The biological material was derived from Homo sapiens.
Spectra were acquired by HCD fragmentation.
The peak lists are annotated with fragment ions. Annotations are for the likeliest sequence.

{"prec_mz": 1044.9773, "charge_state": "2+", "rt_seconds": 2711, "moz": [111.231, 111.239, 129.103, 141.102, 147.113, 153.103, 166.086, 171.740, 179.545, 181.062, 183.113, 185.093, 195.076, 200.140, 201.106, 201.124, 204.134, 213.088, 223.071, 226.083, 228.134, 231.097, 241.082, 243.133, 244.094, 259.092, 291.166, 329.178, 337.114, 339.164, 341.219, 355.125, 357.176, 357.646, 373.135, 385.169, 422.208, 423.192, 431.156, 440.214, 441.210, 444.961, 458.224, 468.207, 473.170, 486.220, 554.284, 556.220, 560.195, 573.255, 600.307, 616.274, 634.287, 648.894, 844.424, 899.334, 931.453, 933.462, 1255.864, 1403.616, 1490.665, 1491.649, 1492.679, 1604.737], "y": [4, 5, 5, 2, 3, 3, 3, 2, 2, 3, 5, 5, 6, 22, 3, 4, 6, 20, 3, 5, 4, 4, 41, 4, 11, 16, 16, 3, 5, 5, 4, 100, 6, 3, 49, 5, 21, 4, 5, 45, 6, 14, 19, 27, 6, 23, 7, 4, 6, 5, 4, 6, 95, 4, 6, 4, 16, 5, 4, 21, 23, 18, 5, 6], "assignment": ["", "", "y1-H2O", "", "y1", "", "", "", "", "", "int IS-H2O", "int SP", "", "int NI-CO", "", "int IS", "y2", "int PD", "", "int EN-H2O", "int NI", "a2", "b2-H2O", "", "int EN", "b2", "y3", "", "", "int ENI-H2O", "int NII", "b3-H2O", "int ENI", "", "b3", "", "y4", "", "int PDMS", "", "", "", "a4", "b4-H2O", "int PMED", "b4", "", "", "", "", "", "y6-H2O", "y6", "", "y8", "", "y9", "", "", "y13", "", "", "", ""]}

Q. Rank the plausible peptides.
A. EENIISPMEDSPIPDMSGK - very high